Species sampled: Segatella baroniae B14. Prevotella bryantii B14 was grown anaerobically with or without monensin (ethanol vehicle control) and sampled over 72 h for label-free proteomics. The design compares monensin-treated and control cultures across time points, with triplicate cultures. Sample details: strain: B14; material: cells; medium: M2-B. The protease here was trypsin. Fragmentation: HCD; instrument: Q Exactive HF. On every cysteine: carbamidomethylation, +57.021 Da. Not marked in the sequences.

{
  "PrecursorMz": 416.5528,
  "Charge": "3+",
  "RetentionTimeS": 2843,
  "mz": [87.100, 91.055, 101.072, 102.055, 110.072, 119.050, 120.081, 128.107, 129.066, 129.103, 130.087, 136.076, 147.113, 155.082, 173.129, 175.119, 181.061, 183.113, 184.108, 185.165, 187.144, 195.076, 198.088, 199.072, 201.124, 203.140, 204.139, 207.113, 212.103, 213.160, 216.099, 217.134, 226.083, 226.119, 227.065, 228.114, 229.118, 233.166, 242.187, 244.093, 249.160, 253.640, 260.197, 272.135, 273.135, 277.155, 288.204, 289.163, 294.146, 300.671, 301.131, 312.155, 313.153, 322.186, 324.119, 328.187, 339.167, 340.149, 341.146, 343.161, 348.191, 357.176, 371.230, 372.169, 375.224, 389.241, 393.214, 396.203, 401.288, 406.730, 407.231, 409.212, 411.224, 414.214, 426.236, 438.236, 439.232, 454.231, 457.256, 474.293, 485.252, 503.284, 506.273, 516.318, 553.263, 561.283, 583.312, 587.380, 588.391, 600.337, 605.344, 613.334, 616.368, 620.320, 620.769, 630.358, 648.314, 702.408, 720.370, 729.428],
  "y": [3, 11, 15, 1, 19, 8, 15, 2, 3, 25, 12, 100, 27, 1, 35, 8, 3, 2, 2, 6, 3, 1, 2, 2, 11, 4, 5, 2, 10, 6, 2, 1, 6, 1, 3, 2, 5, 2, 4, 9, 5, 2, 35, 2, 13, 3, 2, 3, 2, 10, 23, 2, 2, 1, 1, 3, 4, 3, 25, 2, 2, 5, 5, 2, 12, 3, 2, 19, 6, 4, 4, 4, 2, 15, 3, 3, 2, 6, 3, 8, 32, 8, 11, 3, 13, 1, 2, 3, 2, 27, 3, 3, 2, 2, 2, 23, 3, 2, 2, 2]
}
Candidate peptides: {"HYLAYPNEIK": "99%"}
Modified residues: none
Matched intensity: 61%
Backbone bonds with an ion: 8 of 9
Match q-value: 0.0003
Species: Segatella baroniae
Order taken from the database: H1-Y2
Peaks accounted for: 147.113 y1 | 260.197 y2 | 389.241 y3 | 503.284 y4 | 600.337 y5 | 300.671 y5^2+ | 301.131 b2 | 414.214 b3 | 485.252 b4 | 648.314 b5 | 129.103 y1-18 | 130.087 y1-17 | 242.187 y2-18 | 371.230 y3-18 | 583.312 y5-17 | 409.212 y7-17^2+ | 396.203 b3-18 | 273.135 a2 | 457.256 a4 | 620.320 a5 | 184.108 PN-28 internal | 212.103 PN internal | 216.099 NE-28 internal | 226.083 NE-18 internal | 244.093 NE internal | 249.160 YL-28 internal | 277.155 YL internal | 339.167 NEI-18 internal | 341.146 PNE internal | 348.191 YLA internal | 357.176 NEI internal | 454.231 PNEI internal | 102.055 imm(E) | 110.072 imm(H) | 136.076 imm(Y)
Probably mixed in: TVNDLLR, 2+, precursor 415.74. Ions: 175.119 y1 | 201.124 b2 | 288.204 y2 | 401.288 y3 | 516.318 y4 | 630.358 y5 | 729.428 y6